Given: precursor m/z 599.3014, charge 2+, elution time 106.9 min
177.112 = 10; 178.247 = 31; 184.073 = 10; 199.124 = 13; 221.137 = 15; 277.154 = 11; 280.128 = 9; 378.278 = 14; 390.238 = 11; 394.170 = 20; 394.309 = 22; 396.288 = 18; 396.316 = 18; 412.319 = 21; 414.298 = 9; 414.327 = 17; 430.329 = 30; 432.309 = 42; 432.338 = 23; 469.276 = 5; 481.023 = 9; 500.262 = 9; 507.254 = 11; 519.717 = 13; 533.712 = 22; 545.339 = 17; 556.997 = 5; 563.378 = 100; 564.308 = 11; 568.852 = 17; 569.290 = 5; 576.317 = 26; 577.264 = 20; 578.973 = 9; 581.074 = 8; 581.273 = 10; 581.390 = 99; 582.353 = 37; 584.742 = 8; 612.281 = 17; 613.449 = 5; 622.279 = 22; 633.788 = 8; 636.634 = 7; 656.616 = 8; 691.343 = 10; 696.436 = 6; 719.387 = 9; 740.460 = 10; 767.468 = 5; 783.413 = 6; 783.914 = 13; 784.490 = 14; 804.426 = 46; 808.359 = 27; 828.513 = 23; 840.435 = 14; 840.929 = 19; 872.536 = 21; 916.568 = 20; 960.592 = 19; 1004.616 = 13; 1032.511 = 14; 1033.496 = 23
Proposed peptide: IYIWDLNNF - 0.99
PTMs: none
Chemical formula: C59H80N12O15
Mass error: +1.4 ppm
Explained intensity: 18%
Bond coverage: 7 of 8
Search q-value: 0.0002
Taxon: Homo sapiens
Measured neutral mass: 1196.588 Da
Fragment annotation: 277.154 b2, 280.128 y2, 390.238 b3, 394.170 y3, 507.254 y4, 576.317 b4, 622.279 y5, 691.343 b5, 804.426 b6, 808.359 y6, 1032.511 b8

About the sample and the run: The sample was sourced from Homo sapiens. Experimental condition: material: CD34-enriched hematopoietic progenitor cells from mobilized blood; clinical group: benign (no hematological malignancy); extract: HLA class I peptides (W6/32 immunoaffinity); method: nano-LC-MS/MS, Orbitrap Fusion Lumos, CID, positive. The peptides under study were measured in the absence of a protease digestion step. Peptides were fragmented with CID.